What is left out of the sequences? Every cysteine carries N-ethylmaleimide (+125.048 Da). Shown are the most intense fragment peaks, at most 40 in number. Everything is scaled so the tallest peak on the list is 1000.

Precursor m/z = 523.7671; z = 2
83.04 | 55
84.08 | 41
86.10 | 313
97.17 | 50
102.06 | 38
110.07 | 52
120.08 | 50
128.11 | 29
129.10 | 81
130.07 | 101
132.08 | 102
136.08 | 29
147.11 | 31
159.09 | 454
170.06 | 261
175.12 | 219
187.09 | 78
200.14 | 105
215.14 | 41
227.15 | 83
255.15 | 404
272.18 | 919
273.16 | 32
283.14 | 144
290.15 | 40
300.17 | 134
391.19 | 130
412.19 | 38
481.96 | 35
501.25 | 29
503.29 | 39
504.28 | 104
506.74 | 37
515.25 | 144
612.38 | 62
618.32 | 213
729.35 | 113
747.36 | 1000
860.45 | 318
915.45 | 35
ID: WIENLTDR
Certainty: near certain, 99%
Modified residues: none
Intensity explained: 68%
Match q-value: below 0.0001
Protein: Dynein heavy chain, cytoplasmic (Dhc64C, P37276)
Organism: Drosophila melanogaster
Order not fixed by the main ion series: none
Explained peaks: 747.36 (y6), 272.18 (a2), 159.09 (imm W), 860.45 (y7), 86.10 (imm L/I), 175.12 (y1), 618.32 (y5), 515.25 (parent-NH3(2+)), 300.17 (b2), 391.19 (y3), 729.35 (y6-H2O), 504.28 (y4), 215.14 (int LT), 290.15 (y2), 102.06 (imm E)

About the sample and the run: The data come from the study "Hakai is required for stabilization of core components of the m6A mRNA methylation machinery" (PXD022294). This sample is of Drosophila melanogaster origin. Conditions of this sample: strain: S2R+; material: cells; genotype: control knockdown (lacZ dsRNA). The digesting enzyme was trypsin. Data were collected with HCD fragmentation on Q Exactive Plus.